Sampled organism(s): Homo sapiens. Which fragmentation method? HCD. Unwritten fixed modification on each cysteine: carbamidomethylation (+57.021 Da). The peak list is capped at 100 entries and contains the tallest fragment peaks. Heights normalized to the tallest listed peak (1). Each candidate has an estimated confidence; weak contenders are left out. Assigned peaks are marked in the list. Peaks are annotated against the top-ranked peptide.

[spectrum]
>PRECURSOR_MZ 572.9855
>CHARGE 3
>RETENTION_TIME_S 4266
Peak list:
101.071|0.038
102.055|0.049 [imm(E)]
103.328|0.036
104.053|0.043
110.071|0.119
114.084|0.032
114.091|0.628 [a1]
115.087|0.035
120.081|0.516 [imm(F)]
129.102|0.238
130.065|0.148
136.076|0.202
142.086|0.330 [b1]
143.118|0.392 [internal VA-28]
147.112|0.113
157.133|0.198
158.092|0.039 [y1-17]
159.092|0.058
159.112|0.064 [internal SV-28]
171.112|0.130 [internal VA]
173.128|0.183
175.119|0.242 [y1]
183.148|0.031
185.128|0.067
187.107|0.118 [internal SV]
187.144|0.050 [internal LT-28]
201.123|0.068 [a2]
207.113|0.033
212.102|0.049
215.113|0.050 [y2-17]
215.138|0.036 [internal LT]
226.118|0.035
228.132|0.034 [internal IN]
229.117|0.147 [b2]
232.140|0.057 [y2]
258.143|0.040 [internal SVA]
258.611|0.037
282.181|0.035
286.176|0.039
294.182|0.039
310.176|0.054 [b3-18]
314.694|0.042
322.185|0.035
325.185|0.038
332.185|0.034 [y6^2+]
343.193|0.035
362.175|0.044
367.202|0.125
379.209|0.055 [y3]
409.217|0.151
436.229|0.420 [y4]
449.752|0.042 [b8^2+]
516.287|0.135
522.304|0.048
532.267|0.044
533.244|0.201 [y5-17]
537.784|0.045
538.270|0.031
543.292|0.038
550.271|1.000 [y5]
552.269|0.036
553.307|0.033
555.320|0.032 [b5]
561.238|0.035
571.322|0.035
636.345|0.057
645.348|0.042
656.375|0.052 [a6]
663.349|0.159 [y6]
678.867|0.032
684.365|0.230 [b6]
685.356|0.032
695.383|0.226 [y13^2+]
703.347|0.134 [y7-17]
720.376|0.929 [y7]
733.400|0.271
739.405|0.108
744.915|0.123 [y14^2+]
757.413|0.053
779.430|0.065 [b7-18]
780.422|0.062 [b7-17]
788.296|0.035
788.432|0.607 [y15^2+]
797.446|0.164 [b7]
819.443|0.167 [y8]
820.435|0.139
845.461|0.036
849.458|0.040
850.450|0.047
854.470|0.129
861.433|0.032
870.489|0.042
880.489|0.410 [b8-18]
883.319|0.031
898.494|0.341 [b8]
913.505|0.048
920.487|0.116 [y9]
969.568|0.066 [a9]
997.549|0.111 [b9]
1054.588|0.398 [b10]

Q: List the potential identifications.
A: (ac)-VSVARELTVGINGFGR [0.99]